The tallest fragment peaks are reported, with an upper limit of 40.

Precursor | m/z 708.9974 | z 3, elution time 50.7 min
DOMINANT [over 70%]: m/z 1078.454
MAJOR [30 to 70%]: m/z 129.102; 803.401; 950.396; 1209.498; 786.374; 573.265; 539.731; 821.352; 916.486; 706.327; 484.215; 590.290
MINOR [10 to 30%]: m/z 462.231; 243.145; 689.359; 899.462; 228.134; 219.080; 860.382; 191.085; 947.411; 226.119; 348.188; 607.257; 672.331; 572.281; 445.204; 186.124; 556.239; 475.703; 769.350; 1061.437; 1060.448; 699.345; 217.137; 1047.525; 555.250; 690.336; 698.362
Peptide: MSMKEVDEQMLNVQNKNS
ID confidence: almost certain
Calculated mass: 2123.9650 Da
Bonds covered: 12 of 17
Measured neutral mass: 2123.970 Da
Residues the ladder does not order: M1-S2, M3-E5, K16-S18
Annotated peaks:
* 1078.454 = b9
* 803.401 = y7
* 950.396 = b8
* 1209.498 = b10
* 786.374 = y7-NH3
* 573.265 = y5-NH3
* 539.731 = b9^2+
* 821.352 = b7
* 916.486 = y8
* 706.327 = b6
* 590.290 = y5
* 462.231 = y4
* 243.145 = internal-NK
* 689.359 = y6
* 899.462 = y8-NH3
* 228.134 = internal-LN
* 219.080 = b2
* 191.085 = a2
* 348.188 = y3
* 607.257 = b5
* 672.331 = y6-NH3
* 572.281 = y5-H2O
* 445.204 = y4-NH3
* 475.703 = b8^2+
* 1061.437 = b9-NH3
* 1060.448 = b9-H2O
* 1047.525 = y9

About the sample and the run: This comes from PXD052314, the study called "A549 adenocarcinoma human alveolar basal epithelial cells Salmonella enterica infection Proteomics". Species in the dataset: Escherichia coli and Homo sapiens. Sample conditions: strain: A549; material: cells. Undigested sample; no protease applied. Tandem mass spectra were obtained on Orbitrap Exploris 480 by means of HCD fragmentation.